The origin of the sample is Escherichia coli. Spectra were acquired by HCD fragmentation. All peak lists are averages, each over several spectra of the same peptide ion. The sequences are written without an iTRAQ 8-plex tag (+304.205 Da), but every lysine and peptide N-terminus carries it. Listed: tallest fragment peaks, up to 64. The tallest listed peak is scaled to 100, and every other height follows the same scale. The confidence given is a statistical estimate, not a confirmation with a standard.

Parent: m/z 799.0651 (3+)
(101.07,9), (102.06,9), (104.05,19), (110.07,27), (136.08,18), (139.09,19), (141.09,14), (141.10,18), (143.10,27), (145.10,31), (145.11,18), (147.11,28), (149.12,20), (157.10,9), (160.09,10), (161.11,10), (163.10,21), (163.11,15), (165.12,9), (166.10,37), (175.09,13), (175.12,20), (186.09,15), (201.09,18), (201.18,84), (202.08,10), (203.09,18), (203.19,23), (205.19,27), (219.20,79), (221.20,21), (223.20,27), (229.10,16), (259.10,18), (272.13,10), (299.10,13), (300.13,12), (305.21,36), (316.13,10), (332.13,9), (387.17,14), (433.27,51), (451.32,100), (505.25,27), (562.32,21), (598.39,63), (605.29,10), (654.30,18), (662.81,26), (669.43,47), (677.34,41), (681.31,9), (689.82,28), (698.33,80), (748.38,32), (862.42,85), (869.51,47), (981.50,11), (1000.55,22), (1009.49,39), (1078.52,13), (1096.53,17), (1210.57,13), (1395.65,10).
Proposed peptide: QEDANFSNNAMAEAFK, secure
Elemental formula: C89[13C]14H159N27[15N]2O34S
Monoisotopic mass: 2394.1735 Da
Intensity explained: 44%
Cleavages seen: 13 of 15
Source protein: Small ribosomal subunit protein bS1 (rpsA, P0AG67)
Taxon: Escherichia coli
Stretches of unproven order: N9-A10, A12-E13
Peak assignments: 451.32 (y1+ +K); 598.39 (y2+ +F); 669.43 (y3+ +A); 869.51 (y5+ +AE); 1000.55 (y6+ +M); 433.27 (b1+ +Q); 562.32 (b2+ +E); 677.34 (b3+ +D); 748.38 (b4+ +A); 862.42 (b5+ +N); 1009.49 (b6+ +F); 1096.53 (b7+ +S); 1210.57 (b8+ +N); 1395.65 (b10+ +NA); 1078.52 (b7-H2O+); 981.50 (a6+); 272.13 (int. AEA); 300.13 (int. NNA); 316.13 (int. SNN); 332.13 (int. MAE); 387.17 (int. SNNA); 101.07 (Q immonium); 102.06 (E immonium); 104.05 (M immonium); 305.21 (tag ion)